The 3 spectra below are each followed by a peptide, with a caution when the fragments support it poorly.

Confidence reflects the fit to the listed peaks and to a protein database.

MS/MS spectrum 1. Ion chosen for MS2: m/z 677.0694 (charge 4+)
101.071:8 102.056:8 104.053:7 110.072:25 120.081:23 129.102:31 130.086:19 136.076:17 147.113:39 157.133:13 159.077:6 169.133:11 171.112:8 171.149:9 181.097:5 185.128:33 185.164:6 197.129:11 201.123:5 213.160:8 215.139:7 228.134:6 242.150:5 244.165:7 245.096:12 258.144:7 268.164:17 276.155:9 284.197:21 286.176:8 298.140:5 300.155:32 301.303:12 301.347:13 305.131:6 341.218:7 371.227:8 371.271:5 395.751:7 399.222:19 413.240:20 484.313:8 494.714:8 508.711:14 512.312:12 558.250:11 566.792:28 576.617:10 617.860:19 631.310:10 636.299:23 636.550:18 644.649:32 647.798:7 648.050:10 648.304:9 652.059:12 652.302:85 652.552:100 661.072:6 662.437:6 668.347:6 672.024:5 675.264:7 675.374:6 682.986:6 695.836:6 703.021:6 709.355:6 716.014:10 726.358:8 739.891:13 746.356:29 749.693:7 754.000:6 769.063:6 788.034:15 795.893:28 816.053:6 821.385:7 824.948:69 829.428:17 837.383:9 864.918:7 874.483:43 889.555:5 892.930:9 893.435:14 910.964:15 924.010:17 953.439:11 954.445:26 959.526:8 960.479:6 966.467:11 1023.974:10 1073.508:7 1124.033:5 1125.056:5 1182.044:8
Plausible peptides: {"VPM[+15.9949]N[+0.9840]TVDFGHVTEEWRDLQSAEK": 0.80, "VPM[+15.9949]NTVDFGHVTEEWRDLQSAEK isolated at M+1": 0.15}
The extra dalton could be deamidation or an isotope peak.
Fragment assignments under the best match: immonium Q at 101.07, immonium E at 102.06, immonium M at 104.05, immonium H at 110.07, immonium F at 120.08, y1-H2O at 129.10, y1-NH3 at 130.09, y1 at 147.11, a2 at 169.13, b2 at 197.13, y2-H2O at 258.14, y2 at 276.16, b10 2+ at 558.25, y9 2+ at 566.79, y14 3+ at 576.62, y10 2+ at 631.31, y16 3+ at 644.65, y22 4+ at 652.30, y22 4+ M+1 at 652.55, precursor-CH4SO 4+ at 661.07, internal PM[+15.9949]N[+0.9840]TVD at 675.26, y6 at 675.37, y17 3+ at 682.99, y11 2+ at 695.84, y18 3+ at 716.01, y12 2+ at 746.36, y19 3+ at 749.69, y20 3+ at 788.03, y13 2+ at 795.89, y15 2+ at 892.93, y15 2+ M+1 at 893.44, y16 2+ at 966.47, y17 2+ at 1023.97, y18 2+ at 1073.51, y19 2+ at 1124.03

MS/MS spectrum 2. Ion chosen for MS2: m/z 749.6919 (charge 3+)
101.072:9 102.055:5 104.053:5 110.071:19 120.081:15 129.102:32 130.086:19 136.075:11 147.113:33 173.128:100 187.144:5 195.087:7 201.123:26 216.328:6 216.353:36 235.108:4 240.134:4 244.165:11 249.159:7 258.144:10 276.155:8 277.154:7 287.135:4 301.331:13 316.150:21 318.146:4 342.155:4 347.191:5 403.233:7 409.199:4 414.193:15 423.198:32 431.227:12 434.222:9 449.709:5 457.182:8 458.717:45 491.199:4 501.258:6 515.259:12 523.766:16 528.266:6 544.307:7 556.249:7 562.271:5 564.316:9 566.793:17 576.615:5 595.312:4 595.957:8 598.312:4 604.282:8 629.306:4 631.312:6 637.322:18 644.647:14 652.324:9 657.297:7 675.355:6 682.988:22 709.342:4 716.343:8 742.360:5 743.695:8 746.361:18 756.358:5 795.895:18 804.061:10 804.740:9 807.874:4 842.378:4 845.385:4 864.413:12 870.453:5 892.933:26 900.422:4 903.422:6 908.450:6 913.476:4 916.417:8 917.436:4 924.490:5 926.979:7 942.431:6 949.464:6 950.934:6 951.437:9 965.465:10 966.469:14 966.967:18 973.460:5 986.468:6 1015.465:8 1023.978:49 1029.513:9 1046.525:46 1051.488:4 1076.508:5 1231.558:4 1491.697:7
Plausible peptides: {"TVDFGHVTEEWRDLQSAEK": 0.99}
Fragment assignments: immonium Q at 101.07, immonium E at 102.06, immonium H at 110.07, immonium F at 120.08, y1-H2O at 129.10, y1-NH3 at 130.09, y1 at 147.11, a2 at 173.13, internal GH at 195.09, b2 at 201.12, y2-H2O at 258.14, y2 at 276.16, internal QSA at 287.14, b3 at 316.15, internal FGH at 342.16, y3 at 347.19, y4 at 434.22, internal DFGH at 457.18, y9 2+ at 566.79, a6 at 629.31, y10 2+ at 631.31, y16 3+ at 644.65, b6 at 657.30, y6 at 675.36, y17 3+ at 682.99, precursor-H2O 3+ at 743.70, y12 2+ at 746.36, b7 at 756.36, y13 2+ at 795.90, y14 2+ at 864.41, y15 2+ at 892.93, b16-NH3 2+ at 942.43, b16 2+ at 950.93, b16 2+ M+1 at 951.44, y16 2+ at 966.47, y16 2+ M+1 at 966.97, b9 at 986.47, y17-NH3 2+ at 1015.47, y17 2+ at 1023.98, y12 at 1491.70

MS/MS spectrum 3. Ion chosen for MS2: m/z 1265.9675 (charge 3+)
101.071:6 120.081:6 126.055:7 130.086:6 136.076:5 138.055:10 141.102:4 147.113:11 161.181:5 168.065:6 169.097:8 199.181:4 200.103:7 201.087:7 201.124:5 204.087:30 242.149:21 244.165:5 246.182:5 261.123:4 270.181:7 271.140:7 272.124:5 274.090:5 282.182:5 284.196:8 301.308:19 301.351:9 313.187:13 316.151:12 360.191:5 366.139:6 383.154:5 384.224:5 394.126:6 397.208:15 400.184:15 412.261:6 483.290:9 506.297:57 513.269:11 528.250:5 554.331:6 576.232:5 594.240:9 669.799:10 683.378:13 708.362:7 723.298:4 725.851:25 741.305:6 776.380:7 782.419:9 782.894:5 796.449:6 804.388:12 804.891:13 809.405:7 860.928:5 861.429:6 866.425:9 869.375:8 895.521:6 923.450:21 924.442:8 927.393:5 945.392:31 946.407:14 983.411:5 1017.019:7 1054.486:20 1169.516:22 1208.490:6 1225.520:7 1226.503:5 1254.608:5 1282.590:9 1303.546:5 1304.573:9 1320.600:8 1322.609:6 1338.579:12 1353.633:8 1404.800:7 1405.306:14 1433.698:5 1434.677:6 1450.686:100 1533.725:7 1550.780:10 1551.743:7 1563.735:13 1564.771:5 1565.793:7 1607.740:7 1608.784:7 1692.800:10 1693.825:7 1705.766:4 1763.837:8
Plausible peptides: {"SLDYDFQNNQLLVGIIQAAELPALDMGGTSDPYVK": 0.99}
Fragment assignments: immonium Q at 101.07, immonium F at 120.08, y1-NH3 at 130.09, immonium Y at 136.08, internal PA-CO at 141.10, y1 at 147.11, internal PA at 169.10, internal QA at 200.10, internal AE at 201.09, b2 at 201.12, internal QL at 242.15, y2 at 246.18, internal PY at 261.12, internal LVG at 270.18, internal QAA at 271.14, internal AAE at 272.12, internal LPA at 282.18, internal GII at 284.20, internal IQA at 313.19, b3 at 316.15, internal PYV at 360.19, internal IQAA at 384.22, internal DYD at 394.13, internal PALD at 397.21, internal QAAE at 400.18, y4 at 506.30, internal PALDM at 528.25, b5-H2O at 576.23, b5 at 594.24, y6 at 708.36, b6-H2O at 723.30, y14 2+ at 725.85, b6 at 741.31, y7 at 809.41, y8 at 866.43, b7 at 869.38, y9 at 923.45, b8 at 983.41, y10 at 1054.49, y11 at 1169.52, b10-NH3 at 1208.49, b10 at 1225.52, y12 at 1282.59, b11-H2O at 1320.60, b11 at 1338.58, y13 at 1353.63, b12-NH3 at 1434.68, y14 at 1450.69, b13-NH3 at 1533.73, b14 at 1607.74, y16 at 1692.80, y17 at 1763.84

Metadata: The sample was taken from Mus musculus. Protein digestion was performed with trypsin. Mass spectrometer Q Exactive HF, fragmentation HCD.